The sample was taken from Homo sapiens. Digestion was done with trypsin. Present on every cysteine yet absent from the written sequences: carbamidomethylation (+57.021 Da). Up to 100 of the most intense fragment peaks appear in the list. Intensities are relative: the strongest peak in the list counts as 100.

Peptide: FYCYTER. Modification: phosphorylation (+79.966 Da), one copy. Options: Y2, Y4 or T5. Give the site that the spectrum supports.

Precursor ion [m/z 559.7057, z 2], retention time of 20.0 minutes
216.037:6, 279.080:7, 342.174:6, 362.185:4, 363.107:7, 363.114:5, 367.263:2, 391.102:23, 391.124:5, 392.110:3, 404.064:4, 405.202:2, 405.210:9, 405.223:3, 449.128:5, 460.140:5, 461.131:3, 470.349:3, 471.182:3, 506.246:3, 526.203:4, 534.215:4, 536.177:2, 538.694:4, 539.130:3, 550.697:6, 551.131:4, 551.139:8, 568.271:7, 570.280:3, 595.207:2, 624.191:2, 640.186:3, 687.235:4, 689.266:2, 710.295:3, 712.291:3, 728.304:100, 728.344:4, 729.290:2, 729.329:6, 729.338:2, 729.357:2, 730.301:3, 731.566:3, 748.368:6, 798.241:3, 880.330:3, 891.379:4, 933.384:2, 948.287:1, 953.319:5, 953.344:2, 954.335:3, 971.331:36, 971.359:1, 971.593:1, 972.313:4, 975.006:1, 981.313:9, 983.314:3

The modification is located at Y2, i.e. FY[+79.9663]CYTER. The ion evidence from b2 at 391.102, b3 at 551.139 and y5 at 728.304 matches a modified Y2 and not a modification on Y4. The ions b2 at 391.102, y3 at 405.210 and y5 at 728.304 fit Y2 and not T5.

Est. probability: 0.95
Labelled peaks: 405.210 (y3), 568.271 (y4), 728.304 (y5), 971.331 (y6), 391.102 (b2), 551.139 (b3), 710.295 (y5-H2O), 953.319 (y6-H2O), 363.114 (a2), 550.697 (precursor-H2O²⁺)